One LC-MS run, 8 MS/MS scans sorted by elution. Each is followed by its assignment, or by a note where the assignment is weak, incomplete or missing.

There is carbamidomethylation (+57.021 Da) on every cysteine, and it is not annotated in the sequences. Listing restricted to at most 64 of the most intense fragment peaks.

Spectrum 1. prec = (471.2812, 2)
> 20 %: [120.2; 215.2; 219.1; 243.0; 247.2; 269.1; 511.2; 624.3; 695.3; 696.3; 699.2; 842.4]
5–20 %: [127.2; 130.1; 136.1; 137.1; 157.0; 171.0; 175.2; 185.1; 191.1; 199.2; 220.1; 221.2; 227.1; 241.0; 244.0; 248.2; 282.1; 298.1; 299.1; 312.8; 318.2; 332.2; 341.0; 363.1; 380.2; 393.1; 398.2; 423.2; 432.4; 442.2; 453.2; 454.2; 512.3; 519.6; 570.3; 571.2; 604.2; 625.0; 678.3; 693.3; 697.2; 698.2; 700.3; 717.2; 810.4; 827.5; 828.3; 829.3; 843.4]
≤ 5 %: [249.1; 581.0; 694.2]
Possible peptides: {"VFAILENK(+8.01)": 0.99}
Intensity explained: 53% | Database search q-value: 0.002
Peaks accounted for:
269.1,y2
398.2,y3
511.2,y4
624.3,y5
312.8,y5++
695.3,y6
842.4,y7
247.2,b2
318.2,b3
137.1,y1-H2O
380.2,y3-H2O
678.3,y6-NH3
219.1,a2
120.2,imm(F)
512.3,y4 13C
696.3,y6 13C
843.4,y7 13C

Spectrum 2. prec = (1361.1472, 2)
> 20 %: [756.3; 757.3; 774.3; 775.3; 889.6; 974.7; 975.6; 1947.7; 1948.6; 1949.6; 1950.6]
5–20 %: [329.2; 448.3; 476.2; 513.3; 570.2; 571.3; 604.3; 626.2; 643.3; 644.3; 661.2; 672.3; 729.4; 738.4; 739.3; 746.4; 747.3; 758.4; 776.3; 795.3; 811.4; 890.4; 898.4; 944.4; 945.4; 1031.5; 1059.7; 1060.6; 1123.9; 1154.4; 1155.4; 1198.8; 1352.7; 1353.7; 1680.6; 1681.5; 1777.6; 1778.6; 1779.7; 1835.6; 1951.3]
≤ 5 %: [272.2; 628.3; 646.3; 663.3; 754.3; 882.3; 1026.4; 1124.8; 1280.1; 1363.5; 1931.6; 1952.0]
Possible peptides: {"GFTGLQGLP(+15.99)GPP(+15.99)GPSGDQGASGP(+15.99)AGPSGPR": 0.45, "GFTGLQGLP(+15.99)GPPGP(+15.99)SGDQGASGP(+15.99)AGPSGPR": 0.20, "something else": 0.35}
Peaks accounted for for the leading candidate:
272.2,y2
329.2,y3
513.3,y5
570.2,y6
754.3,y8
811.4,y9
898.4,y10
1026.4,y12
1680.6,y19
1777.6,y20
889.6,y20++
1947.7,y22
974.7,y22++
1031.5,y23++
1059.7,y24++
1123.9,y25++
476.2,b5
604.3,b6
661.2,b7
774.3,b8
944.4,b10
643.3,b7-H2O
644.3,b7-NH3
756.3,b8-H2O
448.3,a5
746.4,a8
571.3,y6 13C
775.3,b8 13C
1681.5,y19 13C

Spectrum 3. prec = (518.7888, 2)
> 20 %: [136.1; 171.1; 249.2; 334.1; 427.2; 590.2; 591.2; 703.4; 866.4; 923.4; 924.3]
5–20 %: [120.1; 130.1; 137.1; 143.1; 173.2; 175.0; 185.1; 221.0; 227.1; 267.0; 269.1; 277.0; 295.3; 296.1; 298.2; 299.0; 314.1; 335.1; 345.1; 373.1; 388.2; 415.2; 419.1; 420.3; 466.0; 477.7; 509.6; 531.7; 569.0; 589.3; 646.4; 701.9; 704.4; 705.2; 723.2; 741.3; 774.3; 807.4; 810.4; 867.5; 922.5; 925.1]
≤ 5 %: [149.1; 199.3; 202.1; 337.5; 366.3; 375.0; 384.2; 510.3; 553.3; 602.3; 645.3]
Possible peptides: {"LGYLYLER(+10.01)": 0.99}
Intensity explained: 62% | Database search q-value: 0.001
Peaks accounted for:
185.1,y1
314.1,y2
427.2,y3
590.2,y4
703.4,y5
866.4,y6
923.4,y7
171.1,b2
334.1,b3
143.1,a2
136.1,imm(Y)
591.2,y4 13C
704.4,y5 13C
867.5,y6 13C
924.3,y7 13C

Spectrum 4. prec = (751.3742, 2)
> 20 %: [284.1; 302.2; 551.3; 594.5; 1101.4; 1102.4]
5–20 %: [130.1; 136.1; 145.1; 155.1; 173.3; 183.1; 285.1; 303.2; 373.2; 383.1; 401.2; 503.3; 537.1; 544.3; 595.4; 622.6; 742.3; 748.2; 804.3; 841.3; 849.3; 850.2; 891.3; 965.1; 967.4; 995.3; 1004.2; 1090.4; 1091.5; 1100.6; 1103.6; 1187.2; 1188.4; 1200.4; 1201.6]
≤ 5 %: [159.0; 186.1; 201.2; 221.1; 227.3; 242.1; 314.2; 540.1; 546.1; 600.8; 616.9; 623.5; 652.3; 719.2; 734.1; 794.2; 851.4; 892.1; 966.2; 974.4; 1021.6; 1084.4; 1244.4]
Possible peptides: {"ATEVPLSWDSFNK(+8.01)": 0.99}
Intensity explained: 57% | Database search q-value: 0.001 | Species: Sus scrofa
Peaks accounted for:
503.3,y4
804.3,y6
891.3,y7
1004.2,y8
1101.4,y9
551.3,y9++
600.8,y10++
173.3,b2
302.2,b3
401.2,b4
1084.4,y9-NH3
284.1,b3-H2O
383.1,b4-H2O
145.1,a2
373.2,a4
155.1,y1 or b2-H2O
742.3,parent-H2O++
159.0,imm(W)
892.1,y7 13C
1102.4,y9 13C

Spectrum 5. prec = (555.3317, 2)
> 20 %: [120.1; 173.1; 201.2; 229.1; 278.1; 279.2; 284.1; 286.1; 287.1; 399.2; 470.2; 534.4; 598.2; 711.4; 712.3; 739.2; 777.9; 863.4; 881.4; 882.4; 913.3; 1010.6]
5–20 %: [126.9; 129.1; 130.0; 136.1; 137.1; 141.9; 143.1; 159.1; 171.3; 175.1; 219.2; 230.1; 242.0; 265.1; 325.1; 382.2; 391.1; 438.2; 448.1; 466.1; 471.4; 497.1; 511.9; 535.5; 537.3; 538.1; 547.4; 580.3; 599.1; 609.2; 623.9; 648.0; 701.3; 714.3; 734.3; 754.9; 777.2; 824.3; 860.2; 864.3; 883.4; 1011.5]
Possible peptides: {"VEGLLQALTR(+10.01)": 0.99}
Intensity explained: 46% | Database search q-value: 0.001 | Species: Sus scrofa
Peaks accounted for:
470.2,y4
598.2,y5
711.4,y6
881.4,y8
1010.6,y9
229.1,b2
580.3,y5-H2O
201.2,a2
286.1,y2 or b3
399.2,b4 or y3
599.1,y5 13C
712.3,y6 13C
882.4,y8 13C
1011.5,y9 13C

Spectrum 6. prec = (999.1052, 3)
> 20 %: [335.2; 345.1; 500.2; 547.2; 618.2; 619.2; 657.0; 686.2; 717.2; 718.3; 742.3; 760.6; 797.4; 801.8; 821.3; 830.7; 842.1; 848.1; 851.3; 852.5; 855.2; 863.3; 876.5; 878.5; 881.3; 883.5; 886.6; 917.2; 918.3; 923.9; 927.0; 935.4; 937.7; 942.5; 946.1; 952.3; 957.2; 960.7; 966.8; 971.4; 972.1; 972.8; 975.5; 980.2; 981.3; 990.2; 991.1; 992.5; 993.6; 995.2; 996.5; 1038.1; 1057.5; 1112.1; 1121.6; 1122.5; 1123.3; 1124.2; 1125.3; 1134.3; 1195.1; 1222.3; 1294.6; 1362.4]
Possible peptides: {"LCADEECSHPISMAVAVQDYVAPDCR via the M+2 peak": 0.99}
Intensity explained: 24% | Species: Sus scrofa
Peaks accounted for:
335.2,y2
547.2,y4
618.2,y5
717.2,y6
995.2,y8
1123.3,y9
1222.3,y10
345.1,b3
886.6,b16++
1057.5,b19++
992.5,parent-H2O+++
1124.2,y9 13C

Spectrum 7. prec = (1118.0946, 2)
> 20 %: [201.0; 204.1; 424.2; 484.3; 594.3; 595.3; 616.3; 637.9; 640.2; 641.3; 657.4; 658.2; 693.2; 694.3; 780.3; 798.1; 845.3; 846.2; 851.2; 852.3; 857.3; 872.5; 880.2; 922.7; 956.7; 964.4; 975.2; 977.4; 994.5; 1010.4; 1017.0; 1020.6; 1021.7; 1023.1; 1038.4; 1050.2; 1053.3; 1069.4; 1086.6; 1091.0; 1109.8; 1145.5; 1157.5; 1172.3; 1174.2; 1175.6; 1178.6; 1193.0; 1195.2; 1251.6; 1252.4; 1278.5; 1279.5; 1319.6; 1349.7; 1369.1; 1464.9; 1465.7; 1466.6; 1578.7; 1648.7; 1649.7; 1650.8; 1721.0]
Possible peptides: {"AEITTAALDASNLLASVPSPQR(+10.01)": 0.99}
Intensity explained: 26% | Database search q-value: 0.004 | Species: Sus scrofa
Peaks accounted for:
594.3,y5
693.2,y6
780.3,y7
851.2,y8
964.4,y9
1278.5,y12
1349.7,y13
1464.9,y14
1648.7,y16
201.0,b2
640.2,b7-H2O
595.3,y5 13C
1279.5,y12 13C
1649.7,y16 13C

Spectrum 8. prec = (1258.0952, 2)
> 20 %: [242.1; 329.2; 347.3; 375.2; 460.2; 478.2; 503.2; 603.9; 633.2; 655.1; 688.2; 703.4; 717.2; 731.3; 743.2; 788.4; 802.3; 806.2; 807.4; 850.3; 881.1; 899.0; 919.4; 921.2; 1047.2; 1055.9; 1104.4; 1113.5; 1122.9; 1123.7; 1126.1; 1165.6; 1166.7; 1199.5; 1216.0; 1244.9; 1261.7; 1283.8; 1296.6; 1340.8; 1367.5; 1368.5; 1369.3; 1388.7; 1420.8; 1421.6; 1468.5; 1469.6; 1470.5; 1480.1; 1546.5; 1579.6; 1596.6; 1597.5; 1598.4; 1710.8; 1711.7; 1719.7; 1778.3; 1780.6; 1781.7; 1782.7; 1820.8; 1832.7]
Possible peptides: {"STGTMSGLAIQTAMDEAFTVEAGAR": 0.99}
Intensity explained: 36% | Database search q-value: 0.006
Peaks accounted for:
503.2,y5
703.4,y7
850.3,y8
921.2,y9
1165.6,y11
1296.6,y12
1367.5,y13
1468.5,y14
1596.6,y15
1780.6,y17
347.3,b4
478.2,b5
806.2,b9
919.4,b10
329.2,b4-H2O
460.2,b5-H2O
717.2,b8-H2O
1166.7,y11 13C
1368.5,y13 13C
1597.5,y15 13C

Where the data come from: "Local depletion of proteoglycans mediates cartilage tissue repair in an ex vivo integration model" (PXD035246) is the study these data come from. Organism: Sus scrofa domesticus. Porcine articular cartilage explants were injured (cut) or left uninjured and cultured to study how damaged cartilage surfaces integrate. Newly synthesized proteins were labelled by pulsed SILAC (heavy arginine and lysine for 7 days after a light pre-culture) and the integration tissue was analysed by proteomics. Sample details: material: articular cartilage explant; medium: SILAC DMEM with 10% dialyzed FBS, heavy arginine and lysine. The sample was digested using trypsin. Mass spectrometer Orbitrap Fusion Lumos, fragmentation HCD. Low-resolution MS/MS; allow 0.5 m/z on fragment masses.